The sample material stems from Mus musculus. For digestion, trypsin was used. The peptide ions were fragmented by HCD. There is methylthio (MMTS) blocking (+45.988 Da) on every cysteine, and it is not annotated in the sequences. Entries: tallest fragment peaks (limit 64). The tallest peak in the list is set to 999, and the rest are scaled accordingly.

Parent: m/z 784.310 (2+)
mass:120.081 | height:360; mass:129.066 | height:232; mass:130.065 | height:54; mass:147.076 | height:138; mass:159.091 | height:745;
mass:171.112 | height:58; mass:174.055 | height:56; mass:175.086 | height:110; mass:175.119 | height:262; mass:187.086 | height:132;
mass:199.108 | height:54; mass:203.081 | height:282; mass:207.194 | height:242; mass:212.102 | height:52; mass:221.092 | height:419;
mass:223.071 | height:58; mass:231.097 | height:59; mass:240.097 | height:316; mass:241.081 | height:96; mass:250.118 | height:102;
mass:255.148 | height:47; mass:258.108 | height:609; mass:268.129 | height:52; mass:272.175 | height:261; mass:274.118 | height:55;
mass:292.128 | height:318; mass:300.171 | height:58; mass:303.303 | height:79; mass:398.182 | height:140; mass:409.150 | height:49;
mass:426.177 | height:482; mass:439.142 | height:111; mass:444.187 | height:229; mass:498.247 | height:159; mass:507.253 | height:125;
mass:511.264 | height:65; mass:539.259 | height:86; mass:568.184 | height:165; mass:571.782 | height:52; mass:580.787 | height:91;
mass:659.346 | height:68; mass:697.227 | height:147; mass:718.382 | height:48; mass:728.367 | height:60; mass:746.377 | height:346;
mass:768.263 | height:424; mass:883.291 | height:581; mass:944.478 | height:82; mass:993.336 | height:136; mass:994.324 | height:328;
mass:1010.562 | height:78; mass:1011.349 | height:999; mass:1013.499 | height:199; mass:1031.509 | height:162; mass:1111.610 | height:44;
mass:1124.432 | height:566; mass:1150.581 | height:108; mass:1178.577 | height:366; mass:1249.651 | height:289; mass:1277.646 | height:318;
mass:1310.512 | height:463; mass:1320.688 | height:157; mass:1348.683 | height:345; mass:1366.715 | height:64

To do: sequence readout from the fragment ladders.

For precursor m/z 784.310 and charge 2+: neutral mass 1566.605 Da.

In the y series, reading runs from the C-terminus and begins at water plus a proton (19.018):
y1 175.119: +156.101 = R
y3 439.142: +264.023 = a mass that would fit C(+45.99) + D
y4 568.184: +129.042 = E
y5 697.227: +129.043 = E
y6 768.263: +71.036 = A
y7 883.291: +115.028 = D
y8 1011.349: +128.058 = Q
y9 1124.432: +113.083 = L/I
y10 1310.512: +186.080 = W
Delta mass, final y ion to intact peptide (MH+): 257.10 = a mass that would fit A + W, or E + Q

Stepping through the b ions from the N-terminus, beginning from a proton (1.007):
b2 258.108: +257.101 = a mass that would fit A + W, or E + Q
b3 444.187: +186.079 = W

What the steps support is <gap 257.101>WLQDAEE<gap 264.023>R; they leave the rest open. L stands for leucine or isoleucine, which have the same mass.

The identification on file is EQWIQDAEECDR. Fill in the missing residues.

257.101: EQ, 257.101 by calculation
264.023: C[+45.9877]D, 264.024 by calculation
Calculated mass 1566.608 Da; observed 1566.605 Da.

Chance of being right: 0.99
Ions assigned: 159.091 -> Imm-W, 175.119 -> y1, 240.097 -> b2-H2O, 241.081 -> b2-NH3, 258.108 -> b2, 272.175 -> WI-CO internal, 300.171 -> WI internal, 426.177 -> b3-H2O, 439.142 -> y3, 444.187 -> b3, 539.259 -> b4-H2O, 568.184 -> y4, 697.227 -> y5, 768.263 -> y6, 883.291 -> y7, 993.336 -> y8-H2O, 994.324 -> y8-NH3, 1011.349 -> y8, 1124.432 -> y9, 1310.512 -> y10